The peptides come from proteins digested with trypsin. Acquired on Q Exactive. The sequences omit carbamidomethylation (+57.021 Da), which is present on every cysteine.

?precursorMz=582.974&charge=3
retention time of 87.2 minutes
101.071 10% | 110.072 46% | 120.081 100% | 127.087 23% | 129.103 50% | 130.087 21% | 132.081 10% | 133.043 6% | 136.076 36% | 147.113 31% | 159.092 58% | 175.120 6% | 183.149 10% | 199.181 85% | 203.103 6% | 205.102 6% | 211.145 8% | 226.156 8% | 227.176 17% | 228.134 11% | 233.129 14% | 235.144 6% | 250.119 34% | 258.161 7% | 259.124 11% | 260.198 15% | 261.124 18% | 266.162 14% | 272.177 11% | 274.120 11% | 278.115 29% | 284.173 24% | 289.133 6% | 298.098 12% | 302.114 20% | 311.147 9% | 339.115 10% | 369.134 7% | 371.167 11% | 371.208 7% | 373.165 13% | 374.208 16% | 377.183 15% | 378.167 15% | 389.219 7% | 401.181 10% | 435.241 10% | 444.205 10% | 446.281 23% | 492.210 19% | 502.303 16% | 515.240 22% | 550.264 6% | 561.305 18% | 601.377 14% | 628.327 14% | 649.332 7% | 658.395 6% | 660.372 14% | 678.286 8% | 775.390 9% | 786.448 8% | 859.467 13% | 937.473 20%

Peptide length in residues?
Its length is 15 residues.

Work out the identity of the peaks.
101.071: Q immonium, 110.072: H immonium, 120.081: F immonium, 129.103: y1-H2O, 130.087: y1-NH3, 133.043: C(cam) immonium, 136.076: Y immonium, 147.113: y1, 226.156: b2, 266.162: y2-H2O, 284.173: y2, 369.134: internal ACH, 371.208: b3-H2O, 374.208: internal PYL, 389.219: b3, 444.205: y3, 502.303: b4, 515.240: y4, 601.377: b5, 628.327: y5, 658.395: b6, 775.390: y6, 786.448: b7

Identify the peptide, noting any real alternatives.
KPYLVGQADFIACHK, 0.99

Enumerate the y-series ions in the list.
y1, y2, y3, y4, y5 and y6.